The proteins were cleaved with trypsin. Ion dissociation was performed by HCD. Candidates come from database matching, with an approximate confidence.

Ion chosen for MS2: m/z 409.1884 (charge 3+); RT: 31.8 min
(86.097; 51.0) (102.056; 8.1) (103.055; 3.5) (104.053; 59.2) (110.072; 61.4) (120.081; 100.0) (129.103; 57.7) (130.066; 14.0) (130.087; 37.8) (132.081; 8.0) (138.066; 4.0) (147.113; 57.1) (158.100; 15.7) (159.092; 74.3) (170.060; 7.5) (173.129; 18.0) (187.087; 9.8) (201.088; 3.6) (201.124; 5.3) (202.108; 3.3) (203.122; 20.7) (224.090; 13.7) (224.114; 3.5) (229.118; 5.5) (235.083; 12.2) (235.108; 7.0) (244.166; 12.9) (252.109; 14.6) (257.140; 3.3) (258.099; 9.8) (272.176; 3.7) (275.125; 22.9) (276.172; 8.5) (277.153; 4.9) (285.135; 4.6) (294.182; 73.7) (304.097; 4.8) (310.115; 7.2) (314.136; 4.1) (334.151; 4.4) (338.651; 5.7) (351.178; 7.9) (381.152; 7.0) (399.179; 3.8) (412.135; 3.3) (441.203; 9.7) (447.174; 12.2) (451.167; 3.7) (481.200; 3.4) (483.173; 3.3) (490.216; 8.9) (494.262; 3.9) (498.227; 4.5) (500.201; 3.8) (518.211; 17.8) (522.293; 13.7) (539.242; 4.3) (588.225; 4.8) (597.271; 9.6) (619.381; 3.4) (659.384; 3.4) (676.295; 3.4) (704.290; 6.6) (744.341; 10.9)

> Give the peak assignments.
147.113: y1, 294.182: y2, 494.262: y4, 597.271: y5, 744.341: y6, 441.203: y7++, 498.227: y8++, 129.103: y1-H2O, 130.087: y1-NH3, 276.172: y2-H2O, 277.153: y2-NH3, 539.242: y9-NH3++, 203.122: a2, 201.088: int. AE, 224.114: int. NH-CO, 252.109: int. NH, 257.140: int. HF-CO, 285.135: int. HF, 304.097: int. CAE, 351.178: int. VNH, 399.179: int. NHF, 451.167: int. FCAE, 102.056: immonium E, 104.053: immonium M, 110.072: immonium H, 120.081: immonium F

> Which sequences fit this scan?
  MVNHFCAEFK (99%)